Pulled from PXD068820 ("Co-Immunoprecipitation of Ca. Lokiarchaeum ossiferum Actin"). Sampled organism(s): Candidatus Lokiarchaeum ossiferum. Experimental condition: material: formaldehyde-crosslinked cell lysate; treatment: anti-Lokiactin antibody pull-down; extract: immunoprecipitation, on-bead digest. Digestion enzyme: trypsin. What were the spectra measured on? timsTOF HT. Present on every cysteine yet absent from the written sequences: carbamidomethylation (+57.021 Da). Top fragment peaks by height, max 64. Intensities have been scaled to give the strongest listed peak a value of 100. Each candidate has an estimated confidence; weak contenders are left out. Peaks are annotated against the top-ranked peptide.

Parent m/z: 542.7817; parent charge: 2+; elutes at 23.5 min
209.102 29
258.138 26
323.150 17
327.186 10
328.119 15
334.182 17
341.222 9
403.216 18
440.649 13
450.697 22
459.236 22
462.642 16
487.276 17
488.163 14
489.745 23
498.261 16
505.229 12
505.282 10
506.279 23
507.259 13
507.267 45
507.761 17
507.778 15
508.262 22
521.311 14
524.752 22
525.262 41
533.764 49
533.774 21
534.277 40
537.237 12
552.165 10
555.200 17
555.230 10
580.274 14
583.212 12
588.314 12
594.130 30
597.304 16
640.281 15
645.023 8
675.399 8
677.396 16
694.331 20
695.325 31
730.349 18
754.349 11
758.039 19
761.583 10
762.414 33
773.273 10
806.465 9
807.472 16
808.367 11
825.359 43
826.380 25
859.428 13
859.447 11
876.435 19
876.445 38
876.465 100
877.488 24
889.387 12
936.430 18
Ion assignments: 876.465 [y8] | 507.267 [y9^2] | 825.359 [b8] | 534.277 [p-NH3^2] | 762.414 [y7] | 209.102 [b2] | 533.774 [p-H2O^2] | 694.331 [b7] | 323.150 [b3] | 498.261 [y9-H2O^2] | 580.274 [b6] | 859.428 [y8-NH3] | 505.282 [y4] | 675.399 [y6]
Best hit: AHNSGINMIK
Confidence in the match: near certain
Modifications: none; Molecular formula: C45H77N15O14S; Calculated mass: 1083.5495 Da; Error: -0.6 ppm; Matched intensity: 32%; Cleavages seen: 7 of 9; Order taken from the database: G5-I6, I9-K10